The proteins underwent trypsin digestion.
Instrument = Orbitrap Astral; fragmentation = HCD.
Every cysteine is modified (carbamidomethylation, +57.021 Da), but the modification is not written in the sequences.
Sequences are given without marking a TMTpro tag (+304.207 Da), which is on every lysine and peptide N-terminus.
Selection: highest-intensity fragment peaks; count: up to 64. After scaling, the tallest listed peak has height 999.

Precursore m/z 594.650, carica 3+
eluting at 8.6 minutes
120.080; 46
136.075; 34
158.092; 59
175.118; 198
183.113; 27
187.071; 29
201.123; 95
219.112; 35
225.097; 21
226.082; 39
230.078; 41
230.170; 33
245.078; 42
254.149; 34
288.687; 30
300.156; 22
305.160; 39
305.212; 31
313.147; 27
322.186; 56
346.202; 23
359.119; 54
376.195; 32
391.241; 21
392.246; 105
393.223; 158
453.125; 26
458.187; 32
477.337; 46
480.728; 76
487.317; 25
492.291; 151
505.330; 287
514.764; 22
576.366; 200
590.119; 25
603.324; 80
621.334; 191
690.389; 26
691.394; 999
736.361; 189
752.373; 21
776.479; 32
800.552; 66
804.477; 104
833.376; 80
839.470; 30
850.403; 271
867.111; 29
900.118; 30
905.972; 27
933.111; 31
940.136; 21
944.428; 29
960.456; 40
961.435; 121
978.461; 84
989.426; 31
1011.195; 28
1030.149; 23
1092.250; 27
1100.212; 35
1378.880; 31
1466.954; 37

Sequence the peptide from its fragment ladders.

The precursor sits at m/z 594.650 with charge 3+, so the neutral mass is 1780.928 Da.

From a start of water plus a proton (19.018), the y ions read from the C-terminal end:
y1 175.118: +156.100 = R
y2 322.186: +147.068 = F
y3 393.223: +71.037 = A
y4 492.291: +99.068 = V
y5 621.334: +129.043 = E
y6 736.361: +115.027 = D
y7 850.403: +114.042 = N
y8 978.461: +128.058 = Q
MH+ minus the last y ion: 803.47 = residues left unassigned

b ladder, starting at 1.007 for a proton, read from the N-terminus:
b1 392.246: +391.239 = S with the terminal +304.21
b2 505.330: +113.084 = L/I
b3 576.366: +71.036 = A
b4 691.394: +115.028 = D
b5 804.477: +113.083 = L/I

For the matched peptide, SLADLQNDEVAFR, the calculated mass is 1780.928 Da. These steps cannot tell L from I.

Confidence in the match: 99%
Ion assignments: 175.118 y1, 322.186 y2, 393.223 y3, 492.291 y4, 621.334 y5, 736.361 y6, 850.403 y7, 978.461 y8, 392.246 b1, 505.330 b2, 576.366 b3, 691.394 b4, 804.477 b5, 158.092 y1-NH3, 305.160 y2-NH3, 376.195 y3-NH3, 603.324 y5-H2O, 833.376 y7-NH3, 960.456 y8-H2O, 961.435 y8-NH3, 480.728 y8-H2O(2+), 487.317 b2-H2O, 477.337 a2, 776.479 a5, 187.071 int(AD), 219.112 int(AF), 230.078 int(ND), 245.078 int(DE), 300.156 int(LAD), 359.119 int(NDE), 458.187 int(NDEV), 120.080 immonium F, 305.212 cleaved tag